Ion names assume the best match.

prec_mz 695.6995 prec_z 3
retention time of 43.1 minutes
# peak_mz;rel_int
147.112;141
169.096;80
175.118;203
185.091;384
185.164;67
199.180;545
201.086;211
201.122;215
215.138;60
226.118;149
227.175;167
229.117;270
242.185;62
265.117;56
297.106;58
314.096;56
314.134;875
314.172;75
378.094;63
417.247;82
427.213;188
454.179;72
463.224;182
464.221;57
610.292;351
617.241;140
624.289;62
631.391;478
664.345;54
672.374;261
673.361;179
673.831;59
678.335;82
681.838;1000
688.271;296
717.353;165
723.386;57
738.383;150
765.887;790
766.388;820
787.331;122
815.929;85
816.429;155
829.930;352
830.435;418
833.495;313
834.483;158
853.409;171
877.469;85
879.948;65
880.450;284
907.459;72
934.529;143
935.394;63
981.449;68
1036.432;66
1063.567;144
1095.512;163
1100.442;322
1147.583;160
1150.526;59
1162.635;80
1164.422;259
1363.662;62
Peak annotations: {"y_1": 175.118, "y_4": 463.224, "y_5": 610.292, "y_6": 738.383, "y_7": 853.409, "y_9": 1095.512, "y_12++": 681.838, "y_13++": 717.353, "y_14++": 765.887, "y_15++": 829.930, "b_2": 185.091, "b_3": 314.134, "b_4": 427.213, "b_9": 877.469, "int. APG": 226.118, "int. AEI": 314.172, "y_14++ iso1": 766.388, "y_15++ iso1": 830.435}
Peptide matches:
1) [Acetyl]-AAEIKPAPGINQDKFSSNR (fairly confident)
Modifications: acetylation on the N-terminus
Theoretical neutral mass: 2084.0651 Da
Protein: FYVE-type domain-containing protein (A0A7M7QTY2)
Position in protein: 2-20
Organism: Nasonia vitripennis

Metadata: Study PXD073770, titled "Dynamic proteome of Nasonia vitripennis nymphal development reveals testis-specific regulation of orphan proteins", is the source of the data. The sample material stems from Nasonia vitripennis. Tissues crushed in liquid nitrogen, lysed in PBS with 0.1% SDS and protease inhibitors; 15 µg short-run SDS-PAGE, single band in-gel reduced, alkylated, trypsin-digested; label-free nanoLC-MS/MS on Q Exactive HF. Digestion of the proteins employed trypsin. The data come from Q Exactive HF.